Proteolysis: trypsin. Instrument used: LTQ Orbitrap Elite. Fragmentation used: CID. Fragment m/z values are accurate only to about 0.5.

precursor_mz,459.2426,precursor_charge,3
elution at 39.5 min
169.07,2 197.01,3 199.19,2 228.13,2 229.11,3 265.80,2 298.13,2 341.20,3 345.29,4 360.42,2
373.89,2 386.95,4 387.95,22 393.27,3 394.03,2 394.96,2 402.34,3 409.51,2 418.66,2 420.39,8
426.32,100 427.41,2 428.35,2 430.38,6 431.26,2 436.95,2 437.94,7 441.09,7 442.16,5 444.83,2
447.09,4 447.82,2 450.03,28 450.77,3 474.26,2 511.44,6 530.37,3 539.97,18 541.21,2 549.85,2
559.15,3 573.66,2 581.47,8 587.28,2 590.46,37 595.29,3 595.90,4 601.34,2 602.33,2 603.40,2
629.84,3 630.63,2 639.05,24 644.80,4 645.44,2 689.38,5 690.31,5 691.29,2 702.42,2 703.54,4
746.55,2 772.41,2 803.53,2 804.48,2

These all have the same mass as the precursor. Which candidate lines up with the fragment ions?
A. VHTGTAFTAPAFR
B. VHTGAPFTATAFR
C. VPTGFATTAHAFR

Answer: C

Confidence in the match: 99%
Ions assigned:
- 426.32: y12+++
- 590.46: y11++
- 639.05: y12++
- 387.95: b8++ or y11-H2O+++
- 539.97: y10++
- 581.47: y11-H2O++
- 420.39: y12-H2O+++
- 437.94: y8++
- 511.44: y9++
- 393.27: y3+
- 530.37: y4+
- 402.34: y7++
- 803.53: y7+
- 702.42: y6+